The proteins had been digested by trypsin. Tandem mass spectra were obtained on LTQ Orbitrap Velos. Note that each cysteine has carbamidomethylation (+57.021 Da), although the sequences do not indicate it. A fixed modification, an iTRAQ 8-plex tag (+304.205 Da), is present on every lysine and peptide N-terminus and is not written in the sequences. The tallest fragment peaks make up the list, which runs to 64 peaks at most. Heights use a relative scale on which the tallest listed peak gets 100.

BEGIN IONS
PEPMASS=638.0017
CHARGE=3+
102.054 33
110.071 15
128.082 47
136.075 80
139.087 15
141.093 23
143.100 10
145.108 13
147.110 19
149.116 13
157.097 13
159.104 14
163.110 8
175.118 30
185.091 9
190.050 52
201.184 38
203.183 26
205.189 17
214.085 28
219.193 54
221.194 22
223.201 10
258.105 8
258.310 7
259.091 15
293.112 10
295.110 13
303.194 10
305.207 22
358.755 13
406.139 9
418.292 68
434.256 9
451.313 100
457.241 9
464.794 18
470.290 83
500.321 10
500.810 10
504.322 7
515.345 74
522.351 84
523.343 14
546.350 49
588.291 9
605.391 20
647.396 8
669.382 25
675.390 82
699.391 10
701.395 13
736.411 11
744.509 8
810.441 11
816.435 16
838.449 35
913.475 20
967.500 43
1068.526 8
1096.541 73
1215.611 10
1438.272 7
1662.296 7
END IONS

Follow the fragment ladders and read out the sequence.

The 3+ precursor ion, m/z 638.0017, has neutral mass 1910.983 Da.

y series, C-terminal end first, starting from the mass of water plus a proton (19.018):
y1 451.313: +432.295 = K(+304.21)
y2 522.351: +71.038 = A
y3 669.382: +147.031 = M(+15.99)
Delta mass, final y ion to intact peptide (MH+): 1242.61 = a gap that this step does not resolve

From a start of one proton (1.007), the b ions read from the N-terminal end:
b1 418.292: +417.285 = L/I with the terminal +304.21
b2 546.350: +128.058 = Q
b3 675.390: +129.040 = E
b4 838.449: +163.059 = Y
b5 967.500: +129.051 = E
b6 1096.541: +129.041 = E

Between the cleavages of b 1096.541 and y 669.382, by the precursor mass: 147.07 = F

The matching sequence is LQEYEEFM(ox)AK, which has a calculated mass of 1910.991 Da. Telling L from I takes more than these masses.

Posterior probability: 0.99
Fragment assignments: y1 +K = 451.313 | y2 +A = 522.351 | y3 +M(ox) = 669.382 | b1 +L = 418.292 | b2 +Q = 546.350 | b3 +E = 675.390 | b4 +Y = 838.449 | b5 +E = 967.500 | b6 +E = 1096.541 | a3 = 647.396 | imm. E = 102.054 | imm. Y = 136.075 | whole tag = 305.207